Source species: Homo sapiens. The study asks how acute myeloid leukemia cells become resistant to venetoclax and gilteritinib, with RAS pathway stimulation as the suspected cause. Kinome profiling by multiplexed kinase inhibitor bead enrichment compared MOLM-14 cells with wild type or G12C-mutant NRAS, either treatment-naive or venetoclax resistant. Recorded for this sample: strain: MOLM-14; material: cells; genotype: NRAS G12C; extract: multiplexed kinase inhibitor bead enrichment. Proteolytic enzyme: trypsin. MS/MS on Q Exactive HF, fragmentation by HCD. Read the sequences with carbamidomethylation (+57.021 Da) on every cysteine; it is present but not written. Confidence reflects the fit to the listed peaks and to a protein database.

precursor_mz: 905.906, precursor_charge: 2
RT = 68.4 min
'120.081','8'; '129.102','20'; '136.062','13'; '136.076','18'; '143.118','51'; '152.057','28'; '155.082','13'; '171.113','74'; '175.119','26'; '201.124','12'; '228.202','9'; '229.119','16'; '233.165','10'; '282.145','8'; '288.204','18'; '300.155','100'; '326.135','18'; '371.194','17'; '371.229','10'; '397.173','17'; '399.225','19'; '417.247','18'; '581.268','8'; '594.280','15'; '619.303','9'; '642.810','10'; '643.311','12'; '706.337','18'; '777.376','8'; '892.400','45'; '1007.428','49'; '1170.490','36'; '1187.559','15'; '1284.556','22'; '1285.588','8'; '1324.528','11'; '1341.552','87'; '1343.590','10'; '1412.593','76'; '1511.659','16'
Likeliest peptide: AVEVAGNYDGESSDELR
ID confidence: confident
Chemical formula: C74H115N21O32
Calculated mass: 1809.8017 Da
Intensity explained: 73%
Neutral mass: 1809.797 Da
Annotation:
'120.081','8' <?>; '129.102','20' <?>; '136.062','13' <?>; '136.076','18' <Y immonium>; '143.118','51' <a2>; '152.057','28' <?>; '155.082','13' <?>; '171.113','74' <b2>; '175.119','26' <y1>; '201.124','12' <internal-VE-CO>; '228.202','9' <?>; '229.119','16' <internal-VE>; '233.165','10' <?>; '282.145','8' <b3-H2O>; '288.204','18' <y2>; '300.155','100' <b3>; '326.135','18' <?>; '371.194','17' <?>; '371.229','10' <a4>; '397.173','17' <?>; '399.225','19' <b4>; '417.247','18' <y3>; '581.268','8' <?>; '594.280','15' <?>; '619.303','9' <y5>; '642.810','10' <?>; '643.311','12' <?>; '706.337','18' <y6>; '777.376','8' <?>; '892.400','45' <y8>; '1007.428','49' <y9>; '1170.490','36' <y10>; '1187.559','15' <?>; '1284.556','22' <?>; '1285.588','8' <?>; '1324.528','11' <y12-NH3>; '1341.552','87' <y12>; '1343.590','10' <?>; '1412.593','76' <y13>; '1511.659','16' <y14>